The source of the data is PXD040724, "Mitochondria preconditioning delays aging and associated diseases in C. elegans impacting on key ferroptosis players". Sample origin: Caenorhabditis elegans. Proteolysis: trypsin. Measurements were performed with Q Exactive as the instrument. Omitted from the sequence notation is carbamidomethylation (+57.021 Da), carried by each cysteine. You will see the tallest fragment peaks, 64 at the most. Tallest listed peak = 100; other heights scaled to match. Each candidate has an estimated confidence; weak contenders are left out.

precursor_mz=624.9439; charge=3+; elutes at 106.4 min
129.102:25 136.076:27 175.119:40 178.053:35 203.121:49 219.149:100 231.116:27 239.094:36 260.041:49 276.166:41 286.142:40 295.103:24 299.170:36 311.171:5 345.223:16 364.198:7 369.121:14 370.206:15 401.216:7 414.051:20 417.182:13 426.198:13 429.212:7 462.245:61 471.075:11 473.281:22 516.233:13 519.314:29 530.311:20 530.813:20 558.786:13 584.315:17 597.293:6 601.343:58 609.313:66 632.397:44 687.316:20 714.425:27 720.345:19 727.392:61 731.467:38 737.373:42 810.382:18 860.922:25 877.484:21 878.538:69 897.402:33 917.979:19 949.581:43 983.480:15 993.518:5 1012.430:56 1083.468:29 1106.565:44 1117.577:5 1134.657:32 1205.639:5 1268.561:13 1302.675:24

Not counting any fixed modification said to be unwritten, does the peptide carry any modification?
Modifications to report: none.

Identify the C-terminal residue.
R (arginine).

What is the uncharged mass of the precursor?
(m/z − 1.00728) × 3 = 1871.810 Da.

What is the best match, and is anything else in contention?
MVATMAGGAADCQFWTR - 99%

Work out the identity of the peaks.
609.313 = y4; 462.245 = y3; 1012.430 = y7; 203.121 = a2; 737.373 = y5; 276.166 = y2; 175.119 = y1; 897.402 = y6; 1083.468 = y8; 231.116 = b2; 720.345 = y5-17; 516.233 = b5-18
Looks chimeric with: IGQAFVIATSLK, charge 2, m/z 624.37; its peaks: 299.170 = b3; 370.206 = b4; 519.314 = y5; 632.397 = y6; 731.467 = y7; 878.538 = y8; 1134.657 = y11